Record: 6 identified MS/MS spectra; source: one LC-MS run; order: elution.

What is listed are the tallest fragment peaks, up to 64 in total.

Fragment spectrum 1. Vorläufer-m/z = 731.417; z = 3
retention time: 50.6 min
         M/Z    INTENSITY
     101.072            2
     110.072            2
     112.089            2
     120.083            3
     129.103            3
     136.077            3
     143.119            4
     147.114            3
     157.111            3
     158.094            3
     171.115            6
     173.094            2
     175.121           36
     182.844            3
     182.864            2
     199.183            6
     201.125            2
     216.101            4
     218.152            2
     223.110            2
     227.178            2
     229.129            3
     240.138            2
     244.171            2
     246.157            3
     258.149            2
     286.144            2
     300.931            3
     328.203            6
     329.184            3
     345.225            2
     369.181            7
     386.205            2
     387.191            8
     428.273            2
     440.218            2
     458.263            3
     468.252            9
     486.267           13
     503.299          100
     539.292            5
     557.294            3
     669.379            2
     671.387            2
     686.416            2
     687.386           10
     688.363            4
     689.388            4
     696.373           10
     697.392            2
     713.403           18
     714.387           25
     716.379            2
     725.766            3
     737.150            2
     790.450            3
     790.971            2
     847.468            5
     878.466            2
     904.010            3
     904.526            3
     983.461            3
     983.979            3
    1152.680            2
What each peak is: [(147.114, "y1 +K"), (1152.680, "y11"), (790.450, "y16 2+"), (847.468, "y17 2+ +N"), (904.010, "y18 2+ +L"), (171.115, "b2 +VA"), (258.149, "b3 +S"), (386.205, "b4 +Q"), (129.103, "y1-H2O"), (240.138, "b3-H2O"), (369.181, "b4-NH3"), (143.119, "a2"), (101.072, "immonium Q"), (110.072, "immonium H")]
Interpretation: VASQLNGEGAISHANVIGLTIK [strong, 90%]
Elemental formula: C95H162N28O31; Monoisotopic mass: 2191.1961 Da; Bonds covered: 7 of 21; Organism: Leuconostoc gelidum

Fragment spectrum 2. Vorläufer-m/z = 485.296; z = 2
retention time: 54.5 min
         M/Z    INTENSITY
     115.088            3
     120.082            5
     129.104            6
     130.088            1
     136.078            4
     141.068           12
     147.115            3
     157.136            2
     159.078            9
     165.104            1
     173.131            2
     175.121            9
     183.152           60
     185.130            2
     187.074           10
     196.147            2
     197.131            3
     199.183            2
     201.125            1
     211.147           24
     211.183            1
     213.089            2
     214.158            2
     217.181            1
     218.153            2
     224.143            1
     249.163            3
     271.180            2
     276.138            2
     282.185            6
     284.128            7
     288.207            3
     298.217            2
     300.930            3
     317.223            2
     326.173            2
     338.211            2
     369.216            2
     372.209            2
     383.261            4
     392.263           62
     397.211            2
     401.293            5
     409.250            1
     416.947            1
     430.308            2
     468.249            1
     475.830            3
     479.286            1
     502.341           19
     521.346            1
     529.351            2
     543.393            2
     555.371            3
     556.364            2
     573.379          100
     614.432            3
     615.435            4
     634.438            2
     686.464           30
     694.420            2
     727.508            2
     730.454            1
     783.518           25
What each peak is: [(175.121, "y1 +R"), (288.207, "y2 +L"), (401.293, "y3 +L"), (502.341, "y4 +T"), (573.379, "y5 +A"), (686.464, "y6 +I"), (783.518, "y7 +P"), (392.263, "y7 2+"), (187.074, "b2 +AD"), (284.128, "b3 +P"), (397.211, "b4 +I"), (468.249, "b5 +A"), (271.180, "y2-NH3"), (555.371, "y5-H2O"), (383.261, "y7-H2O 2+"), (159.078, "a2"), (369.216, "a4"), (157.136, "internal IA-CO"), (183.152, "internal PI-CO"), (185.130, "internal IA"), (211.147, "internal PI"), (213.089, "internal DP"), (282.185, "internal PIA"), (326.173, "internal DPI")]
Interpretation: ADPIATLLR [very strong, 99%]
Elemental formula: C43H76N12O13; Monoisotopic mass: 968.5655 Da; Bonds covered: 7 of 8
Likely interfering peptide: QLLAIIVAK/2 at m/z 484.84, with y1 147.115, y2 218.153, y3 317.223, y4 430.308, y5 543.393, y6 614.432

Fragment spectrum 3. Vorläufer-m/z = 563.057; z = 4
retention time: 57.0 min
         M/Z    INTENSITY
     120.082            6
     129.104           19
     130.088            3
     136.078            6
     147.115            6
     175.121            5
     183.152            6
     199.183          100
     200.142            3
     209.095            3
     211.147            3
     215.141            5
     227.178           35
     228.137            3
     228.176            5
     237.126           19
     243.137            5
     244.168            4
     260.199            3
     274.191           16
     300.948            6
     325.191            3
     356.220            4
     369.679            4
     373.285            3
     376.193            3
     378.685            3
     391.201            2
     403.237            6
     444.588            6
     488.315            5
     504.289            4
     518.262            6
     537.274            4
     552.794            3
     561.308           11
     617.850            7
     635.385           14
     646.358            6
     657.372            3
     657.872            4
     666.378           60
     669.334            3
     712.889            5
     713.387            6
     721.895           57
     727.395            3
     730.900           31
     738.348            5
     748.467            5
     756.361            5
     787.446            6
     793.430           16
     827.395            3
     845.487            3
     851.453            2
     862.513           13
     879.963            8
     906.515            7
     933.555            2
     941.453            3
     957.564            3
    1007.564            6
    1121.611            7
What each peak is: [(147.115, "y1 +K"), (260.199, "y2 +L"), (373.285, "y3 +L"), (244.168, "y4 2+ +N"), (957.564, "y8"), (403.237, "y10 3+ +LH"), (727.395, "y12 2+ +DM"), (851.453, "y14 2+ +TF"), (879.963, "y15 2+ +G"), (227.178, "b2 +II"), (129.104, "y1-H2O"), (130.088, "y1-NH3"), (199.183, "a2"), (120.082, "immonium F"), (136.078, "immonium Y")]
Interpretation: IITYGTFDMLHYGHINLLK [very strong, 99%]
Elemental formula: C106H161N25O27S; Monoisotopic mass: 2248.1714 Da; Bonds covered: 10 of 18; Organism: Leuconostoc gelidum
Likely interfering peptide: LIEPLNTLFKDEVR/3 at m/z 562.99, with y1 175.121, y2 274.191, b3 356.220, y4 518.262, y5 646.358, y6 793.430, y7 906.515, y8 1007.564, y9 1121.611

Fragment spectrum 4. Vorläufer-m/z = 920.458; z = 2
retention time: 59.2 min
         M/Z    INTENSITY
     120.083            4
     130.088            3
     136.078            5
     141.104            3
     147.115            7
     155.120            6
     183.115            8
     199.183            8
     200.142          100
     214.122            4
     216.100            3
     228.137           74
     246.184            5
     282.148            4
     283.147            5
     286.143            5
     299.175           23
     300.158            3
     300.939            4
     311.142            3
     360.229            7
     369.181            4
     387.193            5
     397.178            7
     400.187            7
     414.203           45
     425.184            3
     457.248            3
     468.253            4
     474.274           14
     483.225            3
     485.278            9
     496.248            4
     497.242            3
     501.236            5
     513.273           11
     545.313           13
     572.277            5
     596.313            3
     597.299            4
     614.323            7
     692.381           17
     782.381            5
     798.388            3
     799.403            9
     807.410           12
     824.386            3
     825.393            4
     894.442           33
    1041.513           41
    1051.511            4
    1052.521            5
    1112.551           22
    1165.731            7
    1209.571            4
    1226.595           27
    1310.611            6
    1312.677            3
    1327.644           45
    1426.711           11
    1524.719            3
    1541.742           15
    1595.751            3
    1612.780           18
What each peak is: [(147.115, "y1 +K"), (246.184, "y2 +V"), (360.229, "y3 +N"), (474.274, "y4 +N"), (545.313, "y5 +A"), (692.381, "y6 +F"), (807.410, "y7 +D"), (894.442, "y8 +S"), (1041.513, "y9 +F"), (1112.551, "y10 +A"), (1226.595, "y11 +N"), (1327.644, "y12 +T"), (1426.711, "y13 +V"), (1541.742, "y14 +D"), (1612.780, "y15 +A"), (228.137, "b2 +NI"), (299.175, "b3 +A"), (414.203, "b4 +D"), (513.273, "b5 +V"), (614.323, "b6 +T"), (799.403, "b8 +NA"), (130.088, "y1-NH3"), (457.248, "y4-NH3"), (1209.571, "y11-NH3"), (1310.611, "y12-NH3"), (1524.719, "y14-NH3"), (1595.751, "y15-NH3"), (798.388, "y15-NH3 2+"), (282.148, "b3-NH3"), (397.178, "b4-NH3"), (496.248, "b5-NH3"), (596.313, "b6-H2O"), (597.299, "b6-NH3"), (782.381, "b8-NH3"), (200.142, "a2"), (485.278, "a5"), (214.122, "internal NV"), (216.100, "internal TN"), (286.143, "internal ADV"), (300.158, "internal IAD"), (387.193, "internal ADVT"), (120.083, "immonium F")]
Interpretation: NIADVTNAFSDFANNVK [very strong, 99%]
Elemental formula: C80H122N22O28; Monoisotopic mass: 1838.8799 Da; Bonds covered: 15 of 16; Organism: Leuconostoc gelidum

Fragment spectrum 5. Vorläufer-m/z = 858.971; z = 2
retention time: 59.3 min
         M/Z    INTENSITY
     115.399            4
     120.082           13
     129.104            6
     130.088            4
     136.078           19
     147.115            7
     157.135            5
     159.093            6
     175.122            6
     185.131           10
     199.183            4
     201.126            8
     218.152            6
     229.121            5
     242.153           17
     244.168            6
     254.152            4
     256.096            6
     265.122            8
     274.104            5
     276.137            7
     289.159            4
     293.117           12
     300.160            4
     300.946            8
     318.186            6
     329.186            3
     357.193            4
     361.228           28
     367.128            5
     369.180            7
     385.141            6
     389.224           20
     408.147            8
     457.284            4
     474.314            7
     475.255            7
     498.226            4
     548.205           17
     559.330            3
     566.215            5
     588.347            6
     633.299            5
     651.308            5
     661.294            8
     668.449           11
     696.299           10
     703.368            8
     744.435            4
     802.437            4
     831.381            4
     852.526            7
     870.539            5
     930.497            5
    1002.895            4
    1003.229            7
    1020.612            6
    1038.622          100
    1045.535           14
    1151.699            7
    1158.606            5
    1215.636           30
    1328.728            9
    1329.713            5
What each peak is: [(147.115, "y1 +K"), (218.152, "y2 +A"), (475.255, "y4 +QE"), (588.347, "y5 +I"), (703.368, "y6 +D"), (802.437, "y7 +V"), (930.497, "y8 +Q"), (1045.535, "y9 +D"), (1158.606, "y10 +L"), (1215.636, "y11 +G"), (1328.728, "y12 +I"), (185.131, "b2 +LA"), (242.153, "b3 +G"), (389.224, "b4 +F"), (559.330, "b6 +IG"), (129.104, "y1-H2O"), (130.088, "y1-NH3"), (201.126, "y2-NH3"), (329.186, "y3-H2O"), (157.135, "a2"), (361.228, "a4"), (276.137, "internal AGF"), (318.186, "internal GFI"), (120.082, "immonium F")]
Interpretation: LAGFIGLDQVDIQEAK [very strong, 99%]
Elemental formula: C77H125N19O25; Monoisotopic mass: 1715.9094 Da; Bonds covered: 13 of 15

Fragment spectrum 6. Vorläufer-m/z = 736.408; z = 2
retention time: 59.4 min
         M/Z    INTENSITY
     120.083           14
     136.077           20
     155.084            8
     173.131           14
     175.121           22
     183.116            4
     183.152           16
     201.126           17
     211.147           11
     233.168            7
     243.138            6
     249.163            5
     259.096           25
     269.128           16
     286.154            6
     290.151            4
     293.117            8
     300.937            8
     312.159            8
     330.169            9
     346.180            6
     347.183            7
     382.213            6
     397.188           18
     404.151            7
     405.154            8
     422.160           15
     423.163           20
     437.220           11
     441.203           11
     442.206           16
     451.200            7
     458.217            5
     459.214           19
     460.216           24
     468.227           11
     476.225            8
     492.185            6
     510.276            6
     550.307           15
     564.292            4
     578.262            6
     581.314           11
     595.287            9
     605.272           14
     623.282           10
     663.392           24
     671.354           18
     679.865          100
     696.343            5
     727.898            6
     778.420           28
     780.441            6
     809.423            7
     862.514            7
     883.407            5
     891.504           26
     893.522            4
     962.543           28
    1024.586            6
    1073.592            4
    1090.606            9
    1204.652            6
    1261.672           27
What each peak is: [(175.121, "y1 +R"), (290.151, "y2 +D"), (437.220, "y3 +F"), (550.307, "y4 +L"), (663.392, "y5 +I"), (778.420, "y6 +D"), (891.504, "y7 +I"), (962.543, "y8 +A"), (1090.606, "y9 +Q"), (1204.652, "y10 +N"), (1261.672, "y11 +G"), (679.865, "y12 2+ +P"), (211.147, "b2 +IP"), (382.213, "b4 +GN"), (510.276, "b5 +Q"), (581.314, "b6 +A"), (809.423, "b8 +ID"), (671.354, "y12-NH3 2+"), (183.152, "a2"), (727.898, "prec-NH3 2+"), (155.084, "internal PG"), (269.128, "internal PGN"), (397.188, "internal PGNQ"), (468.227, "internal PGNQA"), (120.083, "immonium F")]
Interpretation: IPGNQAIDILFDR [very strong, 99%]
Elemental formula: C66H106N18O20; Monoisotopic mass: 1470.7831 Da; Bonds covered: 12 of 12

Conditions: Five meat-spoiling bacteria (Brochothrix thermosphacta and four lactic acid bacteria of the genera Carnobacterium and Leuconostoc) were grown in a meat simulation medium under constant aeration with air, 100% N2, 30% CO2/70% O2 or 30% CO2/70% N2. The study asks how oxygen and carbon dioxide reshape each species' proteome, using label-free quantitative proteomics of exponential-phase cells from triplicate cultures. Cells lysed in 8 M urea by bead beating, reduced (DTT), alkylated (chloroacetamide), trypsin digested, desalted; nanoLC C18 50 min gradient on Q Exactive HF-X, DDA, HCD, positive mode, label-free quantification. Sample details: material: bacterial cells; medium: meat simulation medium; time: exponential growth phase. Digest: trypsin. Tandem mass spectra were obtained on Q Exactive HF-X by means of HCD fragmentation.